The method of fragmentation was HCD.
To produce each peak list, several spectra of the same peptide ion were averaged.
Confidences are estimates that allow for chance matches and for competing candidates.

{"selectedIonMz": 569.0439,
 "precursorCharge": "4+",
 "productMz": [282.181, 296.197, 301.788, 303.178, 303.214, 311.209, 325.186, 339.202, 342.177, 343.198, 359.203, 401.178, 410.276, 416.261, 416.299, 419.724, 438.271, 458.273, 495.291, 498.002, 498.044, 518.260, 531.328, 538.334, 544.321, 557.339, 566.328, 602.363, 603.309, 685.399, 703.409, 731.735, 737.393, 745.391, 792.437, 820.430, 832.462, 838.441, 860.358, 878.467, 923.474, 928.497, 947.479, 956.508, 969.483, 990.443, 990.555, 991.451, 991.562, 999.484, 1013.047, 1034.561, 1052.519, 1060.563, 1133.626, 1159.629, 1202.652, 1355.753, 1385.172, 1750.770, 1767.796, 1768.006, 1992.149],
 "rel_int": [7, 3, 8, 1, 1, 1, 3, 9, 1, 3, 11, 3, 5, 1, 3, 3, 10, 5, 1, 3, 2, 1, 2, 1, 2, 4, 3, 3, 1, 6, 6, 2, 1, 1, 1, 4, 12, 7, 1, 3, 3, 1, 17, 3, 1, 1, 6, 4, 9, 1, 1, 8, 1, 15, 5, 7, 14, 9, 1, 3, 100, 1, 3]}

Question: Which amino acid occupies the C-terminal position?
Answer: R = arginine.

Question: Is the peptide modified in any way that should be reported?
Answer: The answer is yes: phosphorylation on T10.

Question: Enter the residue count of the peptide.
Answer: Residue count: 22.

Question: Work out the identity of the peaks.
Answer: 282.181 (b3), 296.197 (int(PVV)), 303.214 (y2), 311.209 (a4), 339.202 (b4), 410.276 (a5), 416.299 (y3), 438.271 (b5), 495.291 (b6), 531.328 (y4), 538.334 (a7), 566.328 (b7), 602.363 (y5), 685.399 (y6-H2O), 703.409 (y6), 737.393 (b9), 820.430 (b10-H3PO4), 947.479 (y8), 1060.563 (y9), 1159.629 (y10), 1355.753 (y12)

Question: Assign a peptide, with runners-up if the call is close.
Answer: PAIGVGAGNT[Phospho]PVVIDETADIKR 0.99

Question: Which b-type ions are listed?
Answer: b3, b4, b5, b6, b7 and b9.

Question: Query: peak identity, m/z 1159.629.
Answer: The ion observed at m/z 1159.629 is y10. It represents the last 10 residues (VIDETADIKR), charge 1+.

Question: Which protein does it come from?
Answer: Bifunctional aldehyde-alcohol dehydrogenase AdhE (adhE, P0A9Q7), residues 208 to 229.